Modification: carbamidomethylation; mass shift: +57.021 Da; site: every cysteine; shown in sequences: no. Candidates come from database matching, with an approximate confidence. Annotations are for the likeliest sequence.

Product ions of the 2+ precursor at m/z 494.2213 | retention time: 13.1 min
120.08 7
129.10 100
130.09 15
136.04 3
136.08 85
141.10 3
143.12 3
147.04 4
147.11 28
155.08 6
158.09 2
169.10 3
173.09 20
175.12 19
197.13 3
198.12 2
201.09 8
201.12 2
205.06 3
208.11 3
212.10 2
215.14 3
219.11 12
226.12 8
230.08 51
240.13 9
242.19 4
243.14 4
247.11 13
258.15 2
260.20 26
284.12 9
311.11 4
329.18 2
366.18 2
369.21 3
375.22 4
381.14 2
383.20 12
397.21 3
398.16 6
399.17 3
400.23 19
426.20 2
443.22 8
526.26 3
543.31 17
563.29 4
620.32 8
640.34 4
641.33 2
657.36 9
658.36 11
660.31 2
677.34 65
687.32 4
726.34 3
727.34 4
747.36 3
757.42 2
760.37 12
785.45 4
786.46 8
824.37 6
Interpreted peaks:
m/z 175.12: y1
m/z 400.23: y3
m/z 563.29: y4
m/z 620.32: y5
m/z 677.34: y6
m/z 824.37: y7
m/z 311.11: b2
m/z 158.09: y1-NH3
m/z 383.20: y3-NH3
m/z 660.31: y6-NH3
m/z 760.37: y7-CH4SO
m/z 247.11: b2-CH4SO
m/z 136.08: immonium Y
Candidates: {"YM(+15.99)GGYPQR": 0.99}
Modifications: oxidation on M2
Molecular formula: C43H62N12O13S
Monoisotopic mass: 986.4280 Da
Bond coverage: 6 of 7
Measured neutral mass: 986.428 Da
Residues whose order the peaks leave open: P6-Q7

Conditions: Proteolysis: trypsin. The instrument in this experiment was Q Exactive HF; ions were fragmented by HCD.